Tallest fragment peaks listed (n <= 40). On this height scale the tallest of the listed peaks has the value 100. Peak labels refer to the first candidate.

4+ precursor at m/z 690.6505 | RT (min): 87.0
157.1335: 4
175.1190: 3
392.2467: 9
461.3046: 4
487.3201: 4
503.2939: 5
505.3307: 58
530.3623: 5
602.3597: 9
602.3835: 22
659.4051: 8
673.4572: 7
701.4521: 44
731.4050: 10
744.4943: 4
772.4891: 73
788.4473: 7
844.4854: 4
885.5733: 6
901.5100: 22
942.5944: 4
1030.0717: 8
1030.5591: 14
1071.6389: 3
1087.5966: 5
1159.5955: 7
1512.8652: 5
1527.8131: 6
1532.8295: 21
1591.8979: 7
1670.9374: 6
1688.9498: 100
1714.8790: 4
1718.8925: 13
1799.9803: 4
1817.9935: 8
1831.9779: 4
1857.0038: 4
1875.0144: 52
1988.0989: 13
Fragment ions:
175.1190	y1 +R
503.2939	y4 +QIS
602.3597	y5 +V
731.4050	y6 +E
844.4854	y7 +L
901.5100	y8 +G
1030.5591	y9 +E
1159.5955	y10 +E
1591.8979	y11 +K(+304.21)
1688.9498	y12 +P
1817.9935	y13 +E
1875.0144	y14 +G
1988.0989	y15 +I
1030.0717	y16 2+ +A
392.2467	b1 +(+304.21)-S
505.3307	b2 +L
602.3835	b3 +P
701.4521	b4 +V
772.4891	b5 +A
885.5733	b6 +I
942.5944	b7 +G
1071.6389	b8 +E
1670.9374	y12-H2O
1799.9803	y13-H2O
1857.0038	y14-H2O
487.3201	b2-H2O
673.4572	a4
744.4943	a5
530.3623	int PK(+304.21)
659.4051	int EPK(+304.21)
788.4473	int EPK(+304.21)E
Best match: (+304.21)-SLPVAIGEPK(+304.21)EEGLEVQISR (confidence 99%)
Formula: C110[13C]14H209N27[15N]4O38 | Mass error: +0.1 ppm | Explained intensity: 89% | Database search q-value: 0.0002 | Protein's organism: Rattus norvegicus | Neutral mass: 2758.573 Da

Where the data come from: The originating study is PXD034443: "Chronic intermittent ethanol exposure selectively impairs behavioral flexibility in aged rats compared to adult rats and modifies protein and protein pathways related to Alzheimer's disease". Sample species: Rattus norvegicus. Experimental condition: material: hippocampus; time: young adult (8 weeks old at start); tmt mix: ethanol gavage and water gavage rats; fraction: 3. For digestion, trypsin was used. Measured on Q Exactive HF.